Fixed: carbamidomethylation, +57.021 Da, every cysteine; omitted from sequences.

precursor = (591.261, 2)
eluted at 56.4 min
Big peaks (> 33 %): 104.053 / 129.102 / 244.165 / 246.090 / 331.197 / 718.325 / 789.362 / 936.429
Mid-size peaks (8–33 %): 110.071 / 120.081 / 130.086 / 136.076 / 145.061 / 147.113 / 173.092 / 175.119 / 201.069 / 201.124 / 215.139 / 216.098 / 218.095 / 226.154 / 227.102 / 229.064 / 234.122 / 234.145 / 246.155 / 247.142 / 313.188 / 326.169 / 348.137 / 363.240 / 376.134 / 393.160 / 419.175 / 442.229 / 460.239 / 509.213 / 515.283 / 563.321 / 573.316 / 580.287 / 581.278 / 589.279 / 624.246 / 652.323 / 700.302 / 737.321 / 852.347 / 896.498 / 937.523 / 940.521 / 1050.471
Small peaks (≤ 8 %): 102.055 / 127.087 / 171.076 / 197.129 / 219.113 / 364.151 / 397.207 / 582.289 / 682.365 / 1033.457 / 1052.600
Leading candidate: MNFAEEEPSK - very strong, 99%
Modified residues: none | Matched intensity: 55% | Cleavages seen: 9 of 9 | Protein match: Glutamyl aminopeptidase (Enpep, P16406) | Neutral mass: 1180.507 Da | Residues the ladder does not order: none
Assigned peaks:
- 147.11: y1
- 234.15: y2
- 331.20: y3
- 460.24: y4
- 589.28: y5
- 718.33: y6
- 789.36: y7
- 936.43: y8
- 1050.47: y9
- 246.09: b2
- 393.16: b3
- 129.10: y1-H2O
- 130.09: y1-NH3
- 313.19: y3-H2O
- 442.23: y4-H2O
- 229.06: b2-NH3
- 376.13: b3-NH3
- 218.10: a2
- 219.11: int. FA
- 227.10: int. EP
- 102.06: E immonium
- 104.05: M immonium
- 120.08: F immonium

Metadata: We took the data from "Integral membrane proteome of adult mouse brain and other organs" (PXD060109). The sample was prepared from Mus musculus. Experimental condition: genotype: wild type; material: intestine; extract: integral membrane fraction (carbonate-extracted); time: adult. The proteins had been digested by trypsin.